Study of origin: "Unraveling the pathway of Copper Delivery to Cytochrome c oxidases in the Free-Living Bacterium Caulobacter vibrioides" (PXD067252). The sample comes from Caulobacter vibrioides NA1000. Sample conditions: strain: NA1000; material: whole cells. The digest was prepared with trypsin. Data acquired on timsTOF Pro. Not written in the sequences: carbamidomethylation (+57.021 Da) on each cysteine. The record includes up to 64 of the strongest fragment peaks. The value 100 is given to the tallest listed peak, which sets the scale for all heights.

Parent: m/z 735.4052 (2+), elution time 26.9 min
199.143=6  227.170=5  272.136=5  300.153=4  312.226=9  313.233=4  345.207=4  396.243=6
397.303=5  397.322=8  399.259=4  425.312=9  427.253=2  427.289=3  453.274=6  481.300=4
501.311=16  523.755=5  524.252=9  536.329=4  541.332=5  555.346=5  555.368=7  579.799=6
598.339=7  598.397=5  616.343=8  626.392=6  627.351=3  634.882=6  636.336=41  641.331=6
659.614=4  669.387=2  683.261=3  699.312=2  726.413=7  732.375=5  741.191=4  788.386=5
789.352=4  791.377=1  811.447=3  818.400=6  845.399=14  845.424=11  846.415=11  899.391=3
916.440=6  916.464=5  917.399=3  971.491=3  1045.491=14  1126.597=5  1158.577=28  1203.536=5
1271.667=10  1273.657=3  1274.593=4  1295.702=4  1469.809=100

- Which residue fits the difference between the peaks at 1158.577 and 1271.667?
  A gap of 113.090 fits leucine or isoleucine (L/I), residue mass 113.084.

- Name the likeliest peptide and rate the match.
  VVLLEAGGDDRPTK - very strong, 99%

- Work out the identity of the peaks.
  b2 at 199.14, b3 at 312.23, y3 at 345.21, b4 at 425.31, int. LLEA at 427.25, y4 at 501.31, y11 2+ at 579.80, y5-H2O at 598.34, y5 at 616.34, y12 2+ at 636.34, y7 at 788.39, y8 at 845.40, y9 at 916.44, y10 at 1045.49, y11 at 1158.58, y12 at 1271.67

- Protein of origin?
  Oxidoreductase, GMC family (CCNA_00994, A0A0H3C6W7), residues 33 to 46.

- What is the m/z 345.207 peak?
  The peak at m/z 345.207 is the ion y3, which here means the last 3 residues (PTK), charge 1+.

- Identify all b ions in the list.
  b2, b3 and b4.

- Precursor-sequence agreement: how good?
  The theoretical m/z is 735.4016, which gives an error of +5.0 ppm.